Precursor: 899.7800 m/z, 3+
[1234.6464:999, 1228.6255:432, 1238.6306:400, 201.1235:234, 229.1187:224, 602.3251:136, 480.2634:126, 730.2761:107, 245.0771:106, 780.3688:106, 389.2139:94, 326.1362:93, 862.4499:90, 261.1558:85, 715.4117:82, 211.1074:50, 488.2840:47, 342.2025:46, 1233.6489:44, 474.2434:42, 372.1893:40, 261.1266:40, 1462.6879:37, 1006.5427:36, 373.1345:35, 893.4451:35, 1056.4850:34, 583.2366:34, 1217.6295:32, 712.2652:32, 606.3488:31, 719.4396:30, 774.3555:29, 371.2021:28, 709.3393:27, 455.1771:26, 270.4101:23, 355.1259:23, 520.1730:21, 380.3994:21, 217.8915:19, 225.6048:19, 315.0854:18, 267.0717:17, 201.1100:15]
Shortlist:
- AAVFRGRMSMKEVDEQM[Oxidation]LNVQNK: fairly high, 85%
Modified residues: oxidation on M17; Chemical formula: C112H189N35O36S3; Monoisotopic mass: 2696.3197 Da; Residues whose order the peaks leave open: A1-F4, R5-K11, E12-Q16, V20-Q21, N22-K23
Assignments:
  261.1558 y2
  371.2021 y3-H2O
  372.1893 y3-NH3
  389.2139 b4
  488.2840 y4
  602.3251 y5
  715.4117 y6
  862.4499 y7
  1217.6295 b11-H2O
  1462.6879 y12

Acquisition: Taxon: Homo sapiens. Sample conditions: material: cultured cells; fraction: HILIC fraction 11. These are HCD spectra.